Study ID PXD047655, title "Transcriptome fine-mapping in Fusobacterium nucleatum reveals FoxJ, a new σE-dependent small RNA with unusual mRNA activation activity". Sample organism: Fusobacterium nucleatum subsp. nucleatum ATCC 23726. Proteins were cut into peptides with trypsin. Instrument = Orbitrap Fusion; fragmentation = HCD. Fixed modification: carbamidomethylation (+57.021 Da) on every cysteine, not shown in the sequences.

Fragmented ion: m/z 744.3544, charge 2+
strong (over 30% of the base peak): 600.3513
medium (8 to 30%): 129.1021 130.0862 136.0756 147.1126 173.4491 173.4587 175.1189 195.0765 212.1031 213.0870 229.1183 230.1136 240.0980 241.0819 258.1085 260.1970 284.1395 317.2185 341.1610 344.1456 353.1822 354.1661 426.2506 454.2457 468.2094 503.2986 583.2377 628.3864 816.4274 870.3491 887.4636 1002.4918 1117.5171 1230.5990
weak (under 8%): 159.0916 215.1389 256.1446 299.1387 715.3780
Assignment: QELDDATDPWGIK (prob. 99%)
Modified residues: none
Elemental formula: C65H98N16O24
Bonds covered: 11 of 12
Protein: SPFH/Band 7/PHB domain protein (HMPREF0397_1662, D5REM7)
Position in protein: 143-155
Precursor neutral mass: 1486.694 Da
Annotation:
ion	m/z
y1-H2O	129.10
y1-NH3	130.09
y1	147.11
immonium W	159.09
int(DP)	213.09
int(LD)	229.12
a2	230.11
b2-H2O	240.10
b2-NH3	241.08
int(PW-CO)	256.14
b2	258.11
y2	260.20
int(PW)	284.14
y3	317.22
int(PWG)	341.16
int(LDD)	344.15
b3-H2O	353.18
b3-NH3	354.17
int(PWGI)	454.25
b4-H2O	468.21
y4	503.30
b5-H2O	583.24
y5	600.35
y6	715.38
y7	816.43
b8-H2O	870.35
y8	887.46
y9	1002.49
y10	1117.52
y11	1230.60